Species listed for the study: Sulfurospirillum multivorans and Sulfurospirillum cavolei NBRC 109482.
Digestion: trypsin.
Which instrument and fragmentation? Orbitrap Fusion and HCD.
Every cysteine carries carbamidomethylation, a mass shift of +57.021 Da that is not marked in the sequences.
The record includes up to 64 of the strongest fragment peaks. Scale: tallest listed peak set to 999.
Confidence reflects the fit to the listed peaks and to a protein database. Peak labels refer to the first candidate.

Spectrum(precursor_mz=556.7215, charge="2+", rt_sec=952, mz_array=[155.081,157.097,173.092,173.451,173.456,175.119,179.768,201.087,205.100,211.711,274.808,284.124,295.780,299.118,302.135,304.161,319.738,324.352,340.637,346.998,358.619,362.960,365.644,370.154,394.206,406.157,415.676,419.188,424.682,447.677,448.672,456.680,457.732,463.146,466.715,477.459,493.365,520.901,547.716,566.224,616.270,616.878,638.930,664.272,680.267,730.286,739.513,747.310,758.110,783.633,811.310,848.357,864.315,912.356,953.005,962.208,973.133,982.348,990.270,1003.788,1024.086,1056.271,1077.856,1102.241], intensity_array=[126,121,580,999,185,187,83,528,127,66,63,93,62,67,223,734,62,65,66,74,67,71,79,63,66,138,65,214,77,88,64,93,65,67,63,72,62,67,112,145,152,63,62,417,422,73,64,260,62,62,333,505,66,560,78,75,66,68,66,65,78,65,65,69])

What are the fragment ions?
175.119,y1+
304.161,y2+
419.188,y3+
566.224,y4+
680.267,y5+
340.637,y5++
811.310,y6+
406.157,y6++
912.356,y7+
456.680,y7++
201.087,b2+
302.135,b3+
616.270,y5-CH4SO+
747.310,y6-CH4SO+
848.357,y7-CH4SO+
424.682,y7-CH4SO++
447.677,y7-H2O++
284.124,b3-H2O+
173.092,a2+
547.716,precursor-H2O++

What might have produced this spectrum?
AETMNM(+15.99)DER
Chance of being right: 98%